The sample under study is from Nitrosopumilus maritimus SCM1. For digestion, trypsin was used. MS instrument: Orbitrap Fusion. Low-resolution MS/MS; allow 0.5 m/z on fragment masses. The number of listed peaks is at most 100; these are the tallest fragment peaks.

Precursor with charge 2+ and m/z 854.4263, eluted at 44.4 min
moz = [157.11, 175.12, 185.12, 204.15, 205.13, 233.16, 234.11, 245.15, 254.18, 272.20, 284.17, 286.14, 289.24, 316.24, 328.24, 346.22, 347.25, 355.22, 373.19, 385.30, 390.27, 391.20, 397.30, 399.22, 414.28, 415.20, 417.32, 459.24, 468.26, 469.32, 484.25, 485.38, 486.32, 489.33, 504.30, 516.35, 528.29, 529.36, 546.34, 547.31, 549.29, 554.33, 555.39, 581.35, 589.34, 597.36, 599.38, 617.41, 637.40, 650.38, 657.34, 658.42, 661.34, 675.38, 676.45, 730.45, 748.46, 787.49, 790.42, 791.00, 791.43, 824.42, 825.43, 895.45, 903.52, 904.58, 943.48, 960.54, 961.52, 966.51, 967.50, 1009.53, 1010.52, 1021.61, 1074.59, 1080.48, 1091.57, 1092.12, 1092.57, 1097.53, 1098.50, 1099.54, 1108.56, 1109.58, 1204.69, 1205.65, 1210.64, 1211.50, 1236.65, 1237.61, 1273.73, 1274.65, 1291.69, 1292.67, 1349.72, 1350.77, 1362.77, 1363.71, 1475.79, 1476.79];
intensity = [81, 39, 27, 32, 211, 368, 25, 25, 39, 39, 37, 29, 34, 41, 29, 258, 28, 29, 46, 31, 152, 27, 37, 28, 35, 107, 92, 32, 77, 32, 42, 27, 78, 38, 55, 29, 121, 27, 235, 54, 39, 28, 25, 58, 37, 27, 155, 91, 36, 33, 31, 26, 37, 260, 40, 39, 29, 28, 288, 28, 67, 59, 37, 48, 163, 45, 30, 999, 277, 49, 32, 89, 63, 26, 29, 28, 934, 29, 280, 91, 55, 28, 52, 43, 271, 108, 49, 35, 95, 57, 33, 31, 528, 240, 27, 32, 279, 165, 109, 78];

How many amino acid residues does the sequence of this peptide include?
The peptide has 16 residues.

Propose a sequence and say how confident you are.
TMLASLMGLDEGVTNR
How sure: firm, 99%

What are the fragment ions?
y1 +R: 175.12
y2 +N: 289.24
y3 +T: 390.27
y4 +V: 489.33
y5 +G: 546.34
y6 +E: 675.38
y7 +D: 790.42
y8 +L: 903.52
y9 +G: 960.54
y10 +M: 1091.57
y11 +L: 1204.69
y12 +S: 1291.69
y13 +A: 1362.77
y14 +L: 1475.79
b2 +TM: 233.16
b3 +L: 346.22
b4 +A: 417.32
b5 +S: 504.30
b6 +L: 617.41
b7 +M: 748.46
y1-H2O: 157.11
y2-NH3: 272.20
y3-NH3: 373.19
y5-H2O: 528.29
y6-H2O: 657.34
y9-NH3: 943.48
y10-NH3: 1074.59
y12-H2O: 1273.73
b3-H2O: 328.24
b4-H2O: 399.22
b5-H2O: 486.32
b6-H2O: 599.38
b7-H2O: 730.45
b8-H2O: 787.49
a2: 205.13
a6: 589.34
y3 isotope: 391.20
y5 isotope: 547.31
y6 isotope: 676.45
y8 isotope: 904.58
y9 isotope: 961.52
y11 isotope: 1205.65
y12 isotope: 1292.67
y13 isotope: 1363.71
y14 isotope: 1476.79